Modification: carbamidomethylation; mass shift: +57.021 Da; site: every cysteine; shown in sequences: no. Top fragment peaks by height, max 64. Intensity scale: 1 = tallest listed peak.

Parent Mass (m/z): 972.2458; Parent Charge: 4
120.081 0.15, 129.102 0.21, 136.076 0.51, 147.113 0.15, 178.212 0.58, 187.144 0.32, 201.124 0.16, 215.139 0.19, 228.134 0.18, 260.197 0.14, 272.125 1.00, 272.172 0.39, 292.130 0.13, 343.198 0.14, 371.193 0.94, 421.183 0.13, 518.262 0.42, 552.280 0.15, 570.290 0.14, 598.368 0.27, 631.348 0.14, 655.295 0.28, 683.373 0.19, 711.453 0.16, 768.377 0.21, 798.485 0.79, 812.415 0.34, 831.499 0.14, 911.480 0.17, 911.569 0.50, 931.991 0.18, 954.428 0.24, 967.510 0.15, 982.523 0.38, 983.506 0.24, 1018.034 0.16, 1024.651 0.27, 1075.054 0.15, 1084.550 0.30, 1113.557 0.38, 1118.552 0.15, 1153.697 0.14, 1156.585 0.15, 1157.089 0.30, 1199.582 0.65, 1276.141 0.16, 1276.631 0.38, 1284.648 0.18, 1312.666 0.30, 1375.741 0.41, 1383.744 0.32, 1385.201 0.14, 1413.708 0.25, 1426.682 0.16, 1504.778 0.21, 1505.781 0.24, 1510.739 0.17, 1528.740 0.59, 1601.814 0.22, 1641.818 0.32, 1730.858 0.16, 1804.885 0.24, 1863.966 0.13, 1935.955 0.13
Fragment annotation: -
Candidate peptides: no reliable match
Neutral mass: 3884.954 Da

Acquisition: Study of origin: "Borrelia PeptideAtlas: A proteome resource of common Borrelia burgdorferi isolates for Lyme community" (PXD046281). Species of origin: Borreliella burgdorferi. Proteome resource for common Borrelia burgdorferi isolates, built from total proteome, secretome and membrane proteome datasets of laboratory and infective isolates grown under different conditions. These runs cover B31 in stationary phase, surface-biotinylated membrane proteome of B31-5A4, and a high pH fractionated total proteome of B31-5A4. Experimental condition: run type: fraction series; strain: B31-5A4; extract: total proteome, high pH reversed-phase fractionation; fraction: fraction 5.